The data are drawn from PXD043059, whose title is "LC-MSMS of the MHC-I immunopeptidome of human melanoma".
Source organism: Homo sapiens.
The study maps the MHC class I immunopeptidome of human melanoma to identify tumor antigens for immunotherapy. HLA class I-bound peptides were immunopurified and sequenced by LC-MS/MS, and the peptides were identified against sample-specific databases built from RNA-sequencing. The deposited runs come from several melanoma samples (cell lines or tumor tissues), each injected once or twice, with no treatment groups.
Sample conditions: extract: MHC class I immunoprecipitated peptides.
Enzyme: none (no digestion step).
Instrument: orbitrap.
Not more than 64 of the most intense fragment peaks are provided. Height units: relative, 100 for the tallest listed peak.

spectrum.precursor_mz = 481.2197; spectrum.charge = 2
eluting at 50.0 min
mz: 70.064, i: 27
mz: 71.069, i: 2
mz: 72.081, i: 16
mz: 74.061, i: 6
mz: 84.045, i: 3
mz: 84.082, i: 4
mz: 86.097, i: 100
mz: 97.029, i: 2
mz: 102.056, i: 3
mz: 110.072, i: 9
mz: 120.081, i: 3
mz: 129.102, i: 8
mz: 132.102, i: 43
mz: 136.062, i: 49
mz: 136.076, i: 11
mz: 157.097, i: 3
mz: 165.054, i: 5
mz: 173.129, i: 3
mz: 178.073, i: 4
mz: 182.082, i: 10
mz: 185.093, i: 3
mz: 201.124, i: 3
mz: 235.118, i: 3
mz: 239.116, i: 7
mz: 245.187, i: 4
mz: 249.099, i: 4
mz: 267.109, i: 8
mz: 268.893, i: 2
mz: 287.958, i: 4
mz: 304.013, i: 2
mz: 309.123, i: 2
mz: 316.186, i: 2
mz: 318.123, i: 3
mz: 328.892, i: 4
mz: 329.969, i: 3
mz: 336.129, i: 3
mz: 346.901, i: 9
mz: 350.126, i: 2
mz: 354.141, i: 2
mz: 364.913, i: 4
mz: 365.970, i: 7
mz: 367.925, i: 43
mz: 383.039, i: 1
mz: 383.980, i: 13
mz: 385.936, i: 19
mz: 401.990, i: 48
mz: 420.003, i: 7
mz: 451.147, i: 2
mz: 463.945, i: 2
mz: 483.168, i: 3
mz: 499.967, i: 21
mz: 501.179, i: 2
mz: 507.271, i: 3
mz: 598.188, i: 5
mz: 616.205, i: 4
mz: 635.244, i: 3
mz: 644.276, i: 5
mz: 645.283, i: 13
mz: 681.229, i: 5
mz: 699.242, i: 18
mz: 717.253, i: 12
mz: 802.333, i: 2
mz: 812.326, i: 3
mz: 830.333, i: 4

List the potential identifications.
EHSM[Oxidation]DTLL
Confidence: 0.99
Competing matches: none found

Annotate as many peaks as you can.
132.102 y1 +L | 245.187 y2 +L | 267.109 b2 +EH | 354.141 b3 +S | 501.179 b4 +M[Oxidation] | 616.205 b5 +D | 717.253 b6 +T | 830.333 b7 +L | 249.099 b2-H2O | 336.129 b3-H2O | 483.168 b4-H2O | 598.188 b5-H2O | 699.242 b6-H2O | 350.126 b6-H2O 2+ | 812.326 b7-H2O | 102.056 a1 | 239.116 a2 | 451.147 int SM[Oxidation]DT | 74.061 T immonium | 84.045 E-H2O immonium | 86.097 L/I immonium | 110.072 H immonium

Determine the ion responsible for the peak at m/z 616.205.
The ion observed at m/z 616.205 is b5. It represents the first 5 residues (EHSMD), charge 1+.